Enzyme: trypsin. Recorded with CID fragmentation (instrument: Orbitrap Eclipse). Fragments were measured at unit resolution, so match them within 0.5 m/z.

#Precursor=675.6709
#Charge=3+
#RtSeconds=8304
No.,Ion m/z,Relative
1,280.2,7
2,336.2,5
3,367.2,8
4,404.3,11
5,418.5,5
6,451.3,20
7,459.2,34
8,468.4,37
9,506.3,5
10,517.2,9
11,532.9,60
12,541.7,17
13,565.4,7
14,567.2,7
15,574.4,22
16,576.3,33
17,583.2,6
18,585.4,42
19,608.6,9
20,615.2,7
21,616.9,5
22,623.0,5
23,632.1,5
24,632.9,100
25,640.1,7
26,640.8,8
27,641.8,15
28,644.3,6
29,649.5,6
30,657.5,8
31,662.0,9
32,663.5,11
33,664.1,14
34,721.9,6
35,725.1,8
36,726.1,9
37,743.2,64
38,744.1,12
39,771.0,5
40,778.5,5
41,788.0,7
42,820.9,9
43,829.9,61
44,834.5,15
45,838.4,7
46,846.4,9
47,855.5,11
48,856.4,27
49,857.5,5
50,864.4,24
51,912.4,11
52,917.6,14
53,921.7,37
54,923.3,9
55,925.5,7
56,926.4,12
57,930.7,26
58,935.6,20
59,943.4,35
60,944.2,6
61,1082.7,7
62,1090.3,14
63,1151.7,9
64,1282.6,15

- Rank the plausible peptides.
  {"(tmtpro)-VLGPYTFSIC(cam)DTSNF": "near certain"}

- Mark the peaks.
  - 280.2: y2 +NF
- 367.2: y3 +S
- 583.2: y5 +DT
- 743.2: y6 +C(cam)
- 856.4: y7 +I
- 943.4: y8 +S
- 404.3: b1 +(tmtpro)-V
- 574.4: b3 +LG
- 336.2: b4^2 +P
- 834.5: b5 +Y
- 935.6: b6 +T
- 1082.7: b7 +F
- 541.7: b7^2
- 585.4: b8^2 +S
- 1282.6: b9 +I
- 641.8: b9^2
- 721.9: b10^2 +C(cam)
- 829.9: b12^2 +DT
- 930.7: b14^2 +SN
- 838.4: y7-H2O
- 926.4: y8-NH3
- 917.6: b6-H2O
- 532.9: b7-H2O^2
- 1151.7: b8-H2O
- 576.3: b8-H2O^2
- 632.9: b9-H2O^2
- 820.9: b12-H2O^2
- 864.4: b13-H2O^2
- 921.7: b14-H2O^2
- 468.4: y4 or b6^2
- 744.1: y6+i
- 857.5: y7+i
- 944.2: y8+i